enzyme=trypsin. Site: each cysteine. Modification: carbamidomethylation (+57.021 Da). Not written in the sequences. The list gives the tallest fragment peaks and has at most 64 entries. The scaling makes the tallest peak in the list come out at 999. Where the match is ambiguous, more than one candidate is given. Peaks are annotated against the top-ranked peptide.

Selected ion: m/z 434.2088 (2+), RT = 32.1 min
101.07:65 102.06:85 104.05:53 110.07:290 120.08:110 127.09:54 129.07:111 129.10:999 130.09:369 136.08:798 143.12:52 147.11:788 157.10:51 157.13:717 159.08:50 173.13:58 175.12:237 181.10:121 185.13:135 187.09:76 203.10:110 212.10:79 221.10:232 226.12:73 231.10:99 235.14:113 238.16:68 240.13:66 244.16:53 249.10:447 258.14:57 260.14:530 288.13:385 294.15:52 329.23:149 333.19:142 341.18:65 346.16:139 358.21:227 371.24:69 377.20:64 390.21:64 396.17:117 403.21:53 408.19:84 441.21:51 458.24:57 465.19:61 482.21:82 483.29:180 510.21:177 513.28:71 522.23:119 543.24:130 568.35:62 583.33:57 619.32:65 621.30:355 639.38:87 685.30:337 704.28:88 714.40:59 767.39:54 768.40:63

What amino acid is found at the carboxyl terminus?
Residue: lysine (K).

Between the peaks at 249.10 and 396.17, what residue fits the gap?
Here the gap is 147.07, a match for phenylalanine (F) with its residue mass of 147.07.

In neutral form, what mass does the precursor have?
The calculation (m/z − 1.00728) × 2 returns 866.403 Da.

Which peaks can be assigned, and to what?
Q immonium: 101.07
H immonium: 110.07
F immonium: 120.08
y1-H2O+: 129.10
y1-NH3+: 130.09
y1+: 147.11
a2+: 221.10
b2+: 249.10
y3-NH3+: 341.18
y3+: 358.21
b3+: 396.17
a4+: 482.21
b4+: 510.21
y5+: 619.32
b6-NH3+: 704.28

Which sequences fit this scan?
[-17.0265]-QHFNPNK
Est. probability: 0.98

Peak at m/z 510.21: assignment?
m/z 510.21: b4+, the first 4 residues (QHFN), charge 1+.